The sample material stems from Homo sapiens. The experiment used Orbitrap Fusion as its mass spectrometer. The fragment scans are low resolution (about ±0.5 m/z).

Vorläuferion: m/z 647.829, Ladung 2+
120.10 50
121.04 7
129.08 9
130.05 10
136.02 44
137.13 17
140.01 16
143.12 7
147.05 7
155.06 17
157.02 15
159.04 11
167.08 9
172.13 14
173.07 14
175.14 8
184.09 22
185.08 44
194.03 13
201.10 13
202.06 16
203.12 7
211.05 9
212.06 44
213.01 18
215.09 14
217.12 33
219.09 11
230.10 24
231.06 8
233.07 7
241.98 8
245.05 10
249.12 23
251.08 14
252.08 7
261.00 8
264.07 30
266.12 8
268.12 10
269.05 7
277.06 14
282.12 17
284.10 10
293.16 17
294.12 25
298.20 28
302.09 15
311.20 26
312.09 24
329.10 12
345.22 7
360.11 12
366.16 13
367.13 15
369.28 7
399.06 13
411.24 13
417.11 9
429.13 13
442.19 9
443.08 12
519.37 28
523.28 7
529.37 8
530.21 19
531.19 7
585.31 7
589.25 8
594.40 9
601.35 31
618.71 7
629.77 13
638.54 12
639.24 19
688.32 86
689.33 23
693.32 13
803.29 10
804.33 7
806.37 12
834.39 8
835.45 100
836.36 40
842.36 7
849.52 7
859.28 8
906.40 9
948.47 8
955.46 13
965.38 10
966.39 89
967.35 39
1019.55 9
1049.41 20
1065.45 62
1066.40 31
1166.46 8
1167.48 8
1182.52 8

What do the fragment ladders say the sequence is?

The neutral mass calculated from the precursor m/z 647.829 and charge 2+ is 1293.643 Da.

y ions in order from the C-terminus, measured from water plus a proton (19.018):
y? 185.08: +166.06 = a stretch that the mass alone does not identify
y? 282.12: +97.04 = P
y? 429.13: +147.01 = F
y? 530.21: +101.08 = T
y? 601.35: +71.14 = A
y? 688.32: +86.97 = S
y? 835.45: +147.13 = F
y? 966.39: +130.94 = M
y? 1065.45: +99.06 = V
y? 1166.46: +101.01 = T
MH+ minus the last y ion: 128.19 = K/Q

The b ions, taken from the N-terminus, build up from a proton (1.007):
b2 230.10: +229.09 = possibly D + N, or K/Q + T (order not shown)
b3 329.10: +99.00 = V

These singly charged ions give only part of the sequence: (K/Q)TVMFSATFP<166.06>.

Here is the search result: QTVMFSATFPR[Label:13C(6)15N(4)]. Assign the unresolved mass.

R[Label:13C(6)15N(4)] weighs 166.109, for the gap of 166.06.
Whole peptide: calculated 1293.642 Da, measured 1293.643.

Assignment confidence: 99%
Peak assignments:
y1: 185.08
y2: 282.12
y3: 429.13
y4: 530.21
y5: 601.35
y6: 688.32
y7: 835.45
y8: 966.39
y9: 1065.45
y10: 1166.46
b2: 230.10
b3: 329.10
y1-H2O: 167.08
y3-H2O: 411.24
y8-H2O: 948.47
b2-H2O: 212.06
b3-H2O: 311.20
b4-H2O: 442.19
b4-NH3: 443.08
b5-H2O: 589.25
a2: 202.06
imm(F): 120.10
y4 13C: 531.19
y6 13C: 689.33
y7 13C: 836.36
y8 13C: 967.35
y9 13C: 1066.40